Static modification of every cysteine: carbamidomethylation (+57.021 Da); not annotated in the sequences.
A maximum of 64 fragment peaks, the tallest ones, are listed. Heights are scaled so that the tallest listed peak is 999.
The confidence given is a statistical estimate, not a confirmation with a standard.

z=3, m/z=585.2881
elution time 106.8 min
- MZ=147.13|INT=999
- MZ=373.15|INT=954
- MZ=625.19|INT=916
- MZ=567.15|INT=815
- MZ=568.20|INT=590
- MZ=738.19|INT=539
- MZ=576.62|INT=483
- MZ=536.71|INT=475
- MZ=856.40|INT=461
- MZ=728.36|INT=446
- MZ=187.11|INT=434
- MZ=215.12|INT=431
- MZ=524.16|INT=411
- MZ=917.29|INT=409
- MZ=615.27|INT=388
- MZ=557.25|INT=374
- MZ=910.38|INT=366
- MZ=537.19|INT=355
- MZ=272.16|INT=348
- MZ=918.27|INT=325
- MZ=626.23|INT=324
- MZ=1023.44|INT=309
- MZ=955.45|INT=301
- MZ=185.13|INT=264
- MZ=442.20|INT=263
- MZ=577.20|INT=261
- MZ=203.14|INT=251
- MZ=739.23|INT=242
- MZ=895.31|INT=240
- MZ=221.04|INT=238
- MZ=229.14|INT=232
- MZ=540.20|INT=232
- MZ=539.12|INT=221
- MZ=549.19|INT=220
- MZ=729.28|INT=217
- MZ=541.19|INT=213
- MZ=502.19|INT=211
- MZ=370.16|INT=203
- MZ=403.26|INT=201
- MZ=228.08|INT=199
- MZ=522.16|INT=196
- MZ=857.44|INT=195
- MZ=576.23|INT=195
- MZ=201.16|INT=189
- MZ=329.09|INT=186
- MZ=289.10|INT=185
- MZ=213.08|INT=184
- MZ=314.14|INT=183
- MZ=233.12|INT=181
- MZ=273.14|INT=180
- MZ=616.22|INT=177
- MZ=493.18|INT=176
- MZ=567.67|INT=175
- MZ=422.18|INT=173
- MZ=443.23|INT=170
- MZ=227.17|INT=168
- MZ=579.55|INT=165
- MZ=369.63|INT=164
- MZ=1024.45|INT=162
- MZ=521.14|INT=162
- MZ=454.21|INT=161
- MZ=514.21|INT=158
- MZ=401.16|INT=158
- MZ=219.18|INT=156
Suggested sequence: LAEQFAAGEVLTDM[+15.9949]SR
Conf.: good, 90%
Close rivals: none close
Modified residues: oxidation on M14
Chemical formula: C74H120N20O27S
Explained intensity: 22%
From protein: Serine/threonine-protein kinase VRK1 (Vrk1, Q80X41)
Residues: 19-34
Assigned peaks: 185.13 is b2, 314.14 is b3, 369.63 is y6++, 442.20 is b4, 524.16 is y4, 579.55 is parent-H2O+++, 625.19 is y5, 626.23 is y5 isotope, 738.19 is y6, 739.23 is y6 isotope, 917.29 is b9, 1023.44 is y9, 1024.45 is y9 isotope

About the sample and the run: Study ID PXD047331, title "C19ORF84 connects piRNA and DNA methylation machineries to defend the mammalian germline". Sample source (organism): Mus musculus. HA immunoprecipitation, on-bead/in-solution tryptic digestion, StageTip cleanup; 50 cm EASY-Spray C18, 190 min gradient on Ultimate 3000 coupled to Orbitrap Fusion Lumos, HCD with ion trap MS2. Proteolysis was carried out with trypsin. Peptides were fragmented with HCD and the spectra were recorded on Orbitrap Fusion Lumos. The fragment scans are low resolution (about ±0.5 m/z).